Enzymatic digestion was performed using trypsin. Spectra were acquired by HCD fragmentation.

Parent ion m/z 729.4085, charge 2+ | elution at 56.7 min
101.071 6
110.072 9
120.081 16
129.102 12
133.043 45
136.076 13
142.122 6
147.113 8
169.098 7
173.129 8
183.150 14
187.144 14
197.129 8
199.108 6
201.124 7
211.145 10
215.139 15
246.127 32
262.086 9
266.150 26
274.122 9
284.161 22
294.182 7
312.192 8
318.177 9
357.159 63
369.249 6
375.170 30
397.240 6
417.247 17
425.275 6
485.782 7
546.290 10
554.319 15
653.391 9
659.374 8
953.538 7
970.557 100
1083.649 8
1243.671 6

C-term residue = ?
K = lysine.

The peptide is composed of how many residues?
The peptide has 13 residues.

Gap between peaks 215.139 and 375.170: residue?
The step is 160.031; cysteine (C) with carbamidomethylation has residue mass 160.031 and matches it.

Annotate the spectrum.
- y1, 147.113
- y3, 318.177
- y4, 417.247
- y5, 546.290
- y6, 659.374
- y9, 970.557
- y9^2+, 485.782
- y10, 1083.649
- y11, 1243.671
- b2, 215.139
- b3, 375.170
- y1-H2O, 129.102
- y9-NH3, 953.538
- b2-H2O, 197.129
- b3-H2O, 357.159
- a2, 187.144
- IP-CO internal, 183.150
- PT internal, 199.108
- IP internal, 211.145
- C[Carbamidomethyl]I-CO internal, 246.127
- TC[Carbamidomethyl] internal, 262.086
- C[Carbamidomethyl]I internal, 274.122
- IPT-H2O internal, 294.182
- IPT internal, 312.192
- IPTL internal, 425.275
- PTLLE internal, 554.319
- PTLLEV internal, 653.391
- imm C(cam), 133.043

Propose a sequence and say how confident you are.
LTC[Carbamidomethyl]IPTLLEVGNK
Estimated confidence: secure, 99%

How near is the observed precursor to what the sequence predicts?
With a calculated m/z of 729.4053, the error comes to +4.5 ppm.

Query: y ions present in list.
y1, y3, y4, y5, y6, y9, y10 and y11.

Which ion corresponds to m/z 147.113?
The peak at m/z 147.113 is y1: the last residue (K), charge 1+.

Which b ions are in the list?
b2 and b3.